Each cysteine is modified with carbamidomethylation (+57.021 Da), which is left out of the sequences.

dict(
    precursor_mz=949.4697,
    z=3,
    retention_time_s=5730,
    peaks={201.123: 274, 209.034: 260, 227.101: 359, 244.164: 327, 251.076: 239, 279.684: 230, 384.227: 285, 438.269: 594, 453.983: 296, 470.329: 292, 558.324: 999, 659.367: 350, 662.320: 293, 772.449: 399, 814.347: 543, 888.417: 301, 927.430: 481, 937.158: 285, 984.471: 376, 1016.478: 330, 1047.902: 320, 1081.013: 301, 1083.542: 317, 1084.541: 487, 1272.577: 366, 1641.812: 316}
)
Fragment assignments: {"558.324": "y5", "659.367": "y6", "772.449": "y7", "814.347": "b8", "927.430": "b9", "1272.577": "b12"}
Ranking: {"GHGLGNDYIVMDPTELSFQLTPSNIK": "60%"}
Measured neutral mass: 2845.387 Da

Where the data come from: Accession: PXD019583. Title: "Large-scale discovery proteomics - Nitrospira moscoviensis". The specimen is from Nitrospira moscoviensis. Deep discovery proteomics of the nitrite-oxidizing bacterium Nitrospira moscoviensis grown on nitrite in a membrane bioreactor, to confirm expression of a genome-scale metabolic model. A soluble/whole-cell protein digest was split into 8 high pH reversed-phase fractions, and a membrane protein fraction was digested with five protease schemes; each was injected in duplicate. Conditions of this sample: run type: fraction series; strain: M-1; genome: NZ_CP011801.1; material: cells; medium: NOB mineral salts medium with nitrite; setting: membrane bioreactor, steady state; extract: soluble protein fraction, high pH reversed-phase fractionated; fraction: high pH fraction 8. Enzymatic digestion was performed using trypsin. For these measurements the instrument was Q Exactive.